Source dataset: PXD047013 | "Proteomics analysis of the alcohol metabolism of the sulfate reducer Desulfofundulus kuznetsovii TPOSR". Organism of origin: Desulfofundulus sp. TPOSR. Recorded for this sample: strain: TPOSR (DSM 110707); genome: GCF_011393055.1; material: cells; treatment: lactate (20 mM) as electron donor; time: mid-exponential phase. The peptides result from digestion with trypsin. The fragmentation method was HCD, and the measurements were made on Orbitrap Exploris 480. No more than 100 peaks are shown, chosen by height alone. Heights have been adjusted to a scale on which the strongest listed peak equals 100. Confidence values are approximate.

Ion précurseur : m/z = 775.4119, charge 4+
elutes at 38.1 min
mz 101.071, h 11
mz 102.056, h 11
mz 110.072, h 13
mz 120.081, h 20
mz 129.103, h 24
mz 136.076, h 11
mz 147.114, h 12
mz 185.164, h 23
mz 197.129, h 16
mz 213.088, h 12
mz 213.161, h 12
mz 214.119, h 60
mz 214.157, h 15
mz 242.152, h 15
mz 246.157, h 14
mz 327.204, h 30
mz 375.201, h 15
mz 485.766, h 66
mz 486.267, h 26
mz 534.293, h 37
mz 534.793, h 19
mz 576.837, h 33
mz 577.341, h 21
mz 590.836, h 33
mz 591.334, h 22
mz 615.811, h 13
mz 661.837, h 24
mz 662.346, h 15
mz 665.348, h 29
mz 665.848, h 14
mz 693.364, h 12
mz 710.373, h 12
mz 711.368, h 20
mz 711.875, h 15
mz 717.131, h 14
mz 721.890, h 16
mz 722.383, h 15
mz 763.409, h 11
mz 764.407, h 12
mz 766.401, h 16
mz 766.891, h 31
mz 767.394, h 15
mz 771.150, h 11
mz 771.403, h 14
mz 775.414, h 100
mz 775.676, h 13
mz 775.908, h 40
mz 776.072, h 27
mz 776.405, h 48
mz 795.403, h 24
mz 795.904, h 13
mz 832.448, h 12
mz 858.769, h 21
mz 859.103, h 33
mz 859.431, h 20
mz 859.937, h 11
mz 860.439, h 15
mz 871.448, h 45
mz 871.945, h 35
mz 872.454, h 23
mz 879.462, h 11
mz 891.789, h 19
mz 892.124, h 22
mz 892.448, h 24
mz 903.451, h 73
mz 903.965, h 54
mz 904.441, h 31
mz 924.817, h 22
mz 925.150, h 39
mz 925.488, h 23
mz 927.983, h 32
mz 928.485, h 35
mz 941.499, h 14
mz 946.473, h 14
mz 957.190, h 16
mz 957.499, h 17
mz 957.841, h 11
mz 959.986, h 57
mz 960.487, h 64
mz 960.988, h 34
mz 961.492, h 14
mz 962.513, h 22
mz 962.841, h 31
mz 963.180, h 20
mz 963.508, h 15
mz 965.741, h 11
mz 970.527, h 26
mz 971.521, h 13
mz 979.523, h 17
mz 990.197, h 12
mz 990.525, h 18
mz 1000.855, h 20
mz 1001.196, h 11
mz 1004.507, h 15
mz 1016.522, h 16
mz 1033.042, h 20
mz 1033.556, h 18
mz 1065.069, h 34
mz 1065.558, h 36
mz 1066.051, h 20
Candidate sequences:
- VNIVVHGHNPLLSEM[Oxidation]IVAAARELEDEAR (prob. 0.99)
Formula: C133H220N40O43S
Error: +6.7 ppm
Share of listed intensity explained: 61%
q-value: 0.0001
Observed mass: 3097.618 Da
Residues the ladder does not order: V1-N2, H6-N9, S13-E14, A18-D25, A27-R28
Fragment annotation: 102.056 is immonium E, 110.072 is immonium H, 185.164 is int(IV-CO), 213.161 is int(IV), 214.119 is b2, 242.152 is int(VAA), 246.157 is y2, 327.204 is b3, 375.201 is y3, 485.766 is b9 2+, 486.267 is b9 2+ iso1, 534.293 is b10 2+, 534.793 is b10 2+ iso1, 590.836 is b11 2+, 591.334 is b11 2+ iso1, 615.811 is y11 2+, 665.348 is y12 2+, 665.848 is y12 2+ iso1, 710.373 is y19 3+, 721.890 is y13 2+, 763.409 is y14-CH4SO 2+, 771.150 is prec-NH3 4+, 771.403 is prec-NH3 4+ iso1, 775.414 is prec 4+, 795.403 is y14 2+, 795.904 is y14 2+ iso1, 858.769 is y23 3+, 859.103 is y23 3+ iso1, 859.431 is y23 3+ iso2, 871.448 is y16-CH4SO 2+, 871.945 is y16-CH4SO 2+ iso1, 872.454 is y16-CH4SO 2+ iso2, 891.789 is y24 3+, 892.124 is y24 3+ iso1, 903.451 is y16 2+, 924.817 is y25 3+, 925.150 is y25 3+ iso1, 925.488 is y25 3+ iso2, 927.983 is y17-CH4SO 2+, 928.485 is y17-CH4SO 2+ iso1, 959.986 is y17 2+, 960.487 is y17 2+ iso1, 960.988 is y17 2+ iso2, 961.492 is y17 2+ iso3, 962.513 is y26 3+, 962.841 is y26 3+ iso1, 963.180 is y26 3+ iso2, 963.508 is y26 3+ iso3, 970.527 is b9, 1016.522 is y18 2+, 1033.042 is b20-NH3 2+, 1065.069 is y19 2+